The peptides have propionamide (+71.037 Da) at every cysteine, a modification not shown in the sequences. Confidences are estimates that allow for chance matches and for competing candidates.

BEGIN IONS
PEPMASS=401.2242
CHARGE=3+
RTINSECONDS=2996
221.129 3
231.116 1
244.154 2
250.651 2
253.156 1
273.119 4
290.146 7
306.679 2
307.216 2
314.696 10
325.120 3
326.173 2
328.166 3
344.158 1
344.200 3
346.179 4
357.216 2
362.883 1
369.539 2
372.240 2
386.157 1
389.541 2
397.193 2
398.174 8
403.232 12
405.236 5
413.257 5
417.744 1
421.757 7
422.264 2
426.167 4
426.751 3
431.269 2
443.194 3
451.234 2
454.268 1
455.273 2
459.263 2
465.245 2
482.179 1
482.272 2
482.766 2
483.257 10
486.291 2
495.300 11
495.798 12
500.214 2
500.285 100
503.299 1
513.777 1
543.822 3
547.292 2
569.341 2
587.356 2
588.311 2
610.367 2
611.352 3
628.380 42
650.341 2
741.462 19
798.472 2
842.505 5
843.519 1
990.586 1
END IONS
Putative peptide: DPFTIKPLDR [very strong]
Modifications: none | Formula: C55H88N14O16 | Calculated monoisotopic mass: 1200.6503 Da | Mass error: +0.4 ppm | Bond coverage: 8 of 9 | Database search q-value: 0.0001 | Source protein: Transketolase (TKT, P29401) | Cleavage: one end was not made by the enzyme
Annotated peaks:
- y2-NH3+, 273.119
- y2+, 290.146
- y5++, 314.696
- internal-PLD, 326.173
- internal-PFT-H2O, 328.166
- internal-PFT, 346.179
- y9+++, 362.883
- y3+, 403.232
- y7++, 421.757
- b4-H2O+, 443.194
- internal-KPLD, 454.268
- internal-PFTI, 459.263
- y4-H2O+, 482.272
- y4-NH3+, 483.257
- y8-H2O++, 486.291
- y8++, 495.300
- y8++ 13C, 495.798
- y4+, 500.285
- y9++, 543.822
- internal-PFTIK, 587.356
- y5-H2O+, 610.367
- y5-NH3+, 611.352
- y5+, 628.380
- y6+, 741.462
- y7+, 842.505

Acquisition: Source species: Homo sapiens. Conditions of this sample: material: cerebral cortex; clinical group: Alzheimer disease; extract: sarkosyl-insoluble fraction. Digested with trypsin. For these measurements the instrument was timsTOF Pro.